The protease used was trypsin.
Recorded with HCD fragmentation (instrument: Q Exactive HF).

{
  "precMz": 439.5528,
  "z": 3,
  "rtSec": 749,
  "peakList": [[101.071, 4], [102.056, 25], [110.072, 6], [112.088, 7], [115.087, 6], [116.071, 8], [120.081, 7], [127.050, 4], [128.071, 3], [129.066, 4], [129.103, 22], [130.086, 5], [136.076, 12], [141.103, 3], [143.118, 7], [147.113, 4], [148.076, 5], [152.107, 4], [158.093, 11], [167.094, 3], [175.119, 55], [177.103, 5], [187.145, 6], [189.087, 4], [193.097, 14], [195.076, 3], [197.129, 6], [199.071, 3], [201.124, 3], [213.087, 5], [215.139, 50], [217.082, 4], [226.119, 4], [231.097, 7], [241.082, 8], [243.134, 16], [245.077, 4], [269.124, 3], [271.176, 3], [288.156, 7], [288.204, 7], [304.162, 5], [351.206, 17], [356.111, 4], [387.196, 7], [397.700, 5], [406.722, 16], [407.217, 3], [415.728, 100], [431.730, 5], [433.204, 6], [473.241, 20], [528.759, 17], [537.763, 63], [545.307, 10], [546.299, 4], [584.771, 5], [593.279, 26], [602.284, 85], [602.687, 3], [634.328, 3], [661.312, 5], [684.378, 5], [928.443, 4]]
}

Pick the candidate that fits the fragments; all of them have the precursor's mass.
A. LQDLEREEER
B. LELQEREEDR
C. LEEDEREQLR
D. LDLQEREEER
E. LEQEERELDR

Choice C, LEEDEREQLR.

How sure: confident, 99%
Assignments: 101.071 imm Q, 102.056 imm E, 112.088 imm R-NH3, 158.093 y1-NH3, 175.119 y1, 215.139 a2, 217.082 ED-CO internal, 243.134 b2, 245.077 ED internal, 271.176 y2-NH3, 288.204 y2, 351.206 y5(2+), 406.722 y6-H2O(2+), 407.217 y6-NH3(2+), 415.728 y6(2+), 473.241 y7(2+), 528.759 y8-H2O(2+), 537.763 y8(2+), 545.307 y4, 593.279 y9-H2O(2+), 602.284 y9(2+), 684.378 y5-NH3, 928.443 y7-NH3